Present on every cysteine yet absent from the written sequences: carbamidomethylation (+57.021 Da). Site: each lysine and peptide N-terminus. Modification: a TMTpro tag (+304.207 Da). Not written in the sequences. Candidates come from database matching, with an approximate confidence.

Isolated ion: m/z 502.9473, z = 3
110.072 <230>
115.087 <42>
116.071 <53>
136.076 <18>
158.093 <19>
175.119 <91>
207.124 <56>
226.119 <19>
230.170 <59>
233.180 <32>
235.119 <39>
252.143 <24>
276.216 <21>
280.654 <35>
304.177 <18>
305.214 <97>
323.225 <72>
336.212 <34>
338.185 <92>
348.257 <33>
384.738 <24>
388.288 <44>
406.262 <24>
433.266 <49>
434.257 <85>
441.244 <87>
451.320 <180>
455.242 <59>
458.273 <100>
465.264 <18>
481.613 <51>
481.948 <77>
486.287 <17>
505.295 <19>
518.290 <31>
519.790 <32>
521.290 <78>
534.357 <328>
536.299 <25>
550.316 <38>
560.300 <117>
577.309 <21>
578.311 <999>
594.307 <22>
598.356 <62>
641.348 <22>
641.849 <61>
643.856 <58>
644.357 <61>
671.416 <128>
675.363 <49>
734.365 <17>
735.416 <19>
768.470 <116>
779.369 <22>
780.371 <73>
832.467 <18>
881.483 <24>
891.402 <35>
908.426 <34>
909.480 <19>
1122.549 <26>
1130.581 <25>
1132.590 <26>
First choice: ESGPPHM(ox)K [0.99]
Chemical formula: C53[13C]14H109N13[15N]4O19S; Calculated mass: 1505.8157 Da; Cleavages seen: 7 of 7; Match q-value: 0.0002; Measured neutral mass: 1505.820 Da
Assignments: 110.072 is immonium H | 207.124 is int(PH-28) | 235.119 is int(PH) | 305.214 is tag ion | 406.262 is a1 | 433.266 is y5-64(2+) | 434.257 is b1 | 451.320 is y1 | 455.242 is b6(2+) | 465.264 is y5(2+) | 481.613 is precursor-64(3+) | 481.948 is precursor-64(3+)+i | 521.290 is b2 | 534.357 is y2-64 | 550.316 is a3 | 560.300 is b3-18 | 578.311 is b3 | 598.356 is y2 | 671.416 is y3-64 | 675.363 is b4 | 735.416 is y3 | 768.470 is y4-64 | 832.467 is y4 | 881.483 is a6 | 909.480 is b6

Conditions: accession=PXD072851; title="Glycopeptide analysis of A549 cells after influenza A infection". Conditions of this sample: organism: Homo sapiens; influenza A virus; strain: A549; material: cells; fraction: F14. The digesting enzyme was trypsin. Method used for fragmentation: HCD.